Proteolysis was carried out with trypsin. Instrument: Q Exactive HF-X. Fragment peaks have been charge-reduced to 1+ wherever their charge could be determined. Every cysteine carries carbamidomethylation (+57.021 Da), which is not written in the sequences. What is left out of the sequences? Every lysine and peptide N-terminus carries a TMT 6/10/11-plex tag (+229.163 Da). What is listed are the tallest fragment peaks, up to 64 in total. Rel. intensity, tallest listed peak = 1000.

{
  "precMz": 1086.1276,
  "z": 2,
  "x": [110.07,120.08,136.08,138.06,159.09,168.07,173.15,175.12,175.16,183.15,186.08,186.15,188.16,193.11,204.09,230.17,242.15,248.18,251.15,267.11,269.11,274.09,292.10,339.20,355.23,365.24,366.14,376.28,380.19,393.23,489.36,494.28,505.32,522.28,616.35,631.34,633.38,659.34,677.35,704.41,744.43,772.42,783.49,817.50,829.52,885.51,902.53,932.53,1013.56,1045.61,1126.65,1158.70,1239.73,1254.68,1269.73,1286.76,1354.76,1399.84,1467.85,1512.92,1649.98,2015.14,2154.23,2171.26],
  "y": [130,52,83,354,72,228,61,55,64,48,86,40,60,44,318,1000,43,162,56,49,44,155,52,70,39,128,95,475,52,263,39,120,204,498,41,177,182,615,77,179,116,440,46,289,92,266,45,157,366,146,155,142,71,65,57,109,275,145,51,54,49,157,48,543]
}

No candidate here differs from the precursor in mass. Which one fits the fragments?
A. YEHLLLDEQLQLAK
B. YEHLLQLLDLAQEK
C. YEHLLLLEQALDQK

Option B, YEHLLQLLDLAQEK.

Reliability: 99%
Fragment ions:
H immonium 110.07
Y immonium 136.08
cleaved tag 230.17
int. LQ 242.15
int. HL 251.15
int. EH 267.11
int. LLQ 355.23
a1 365.24
y1 376.28
int. EHL 380.19
b1 393.23
a2 494.28
y2 505.32
b2 522.28
y3-NH3 616.35
a3 631.34
y3 633.38
b3 659.34
y4 704.41
a4 744.43
b4 772.42
y5 817.50
b5 885.51
y6 932.53
b6 1013.56
y7 1045.61
b7 1126.65
y8 1158.70
b8 1239.73
y9-NH3 1269.73
y9 1286.76
b9 1354.76
y10 1399.84
b10 1467.85
y11 1512.92
y12 1649.98
precursor 2171.26